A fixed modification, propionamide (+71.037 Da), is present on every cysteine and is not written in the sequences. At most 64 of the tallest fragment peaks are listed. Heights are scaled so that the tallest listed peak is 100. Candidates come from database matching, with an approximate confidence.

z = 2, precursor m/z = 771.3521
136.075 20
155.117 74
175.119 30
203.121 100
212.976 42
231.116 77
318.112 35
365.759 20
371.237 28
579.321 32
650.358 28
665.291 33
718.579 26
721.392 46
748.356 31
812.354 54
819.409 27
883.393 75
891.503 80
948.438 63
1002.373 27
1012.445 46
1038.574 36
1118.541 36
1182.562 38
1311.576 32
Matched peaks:
m/z 175.12: y1
m/z 203.12: a2
m/z 231.12: b2
m/z 318.11: int. MEG
m/z 371.24: y3-CH4SO
m/z 665.29: y5
m/z 748.36: y6-CH4SO
m/z 812.35: y6
m/z 883.39: y7
m/z 948.44: y8-CH4SO
m/z 1012.45: y8
m/z 1182.56: y10
m/z 1311.58: y11
Putative IDs:
1. VMEGLEAFDDLM(ox)R, high, 99%
Chemical formula: C65H104N16O23S2
Cleavages seen: 7 of 12
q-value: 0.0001
Protein match: Prostaglandin E synthase 2 (PTGES2, Q66LN0)
Protein positions: 340-352
Taxon: Bos taurus
Order not fixed by the main ion series: V1-M2, G4-L5, D9-M12
Probable second peptide in the scan: ANDTTFGLAAGVFTR/2 at m/z 770.89, with y5 579.32, y6 650.36, y9 891.50, y10 1038.57, b12 1118.54

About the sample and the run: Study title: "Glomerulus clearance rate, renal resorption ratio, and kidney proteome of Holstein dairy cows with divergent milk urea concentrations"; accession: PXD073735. Sampled organism(s): Bos taurus. Sample details: strain: German Holstein; material: kidney cortex and medulla; medium: total mixed ration, 15% crude protein. Peptides were generated by digestion with trypsin. The instrument was Q Exactive HF.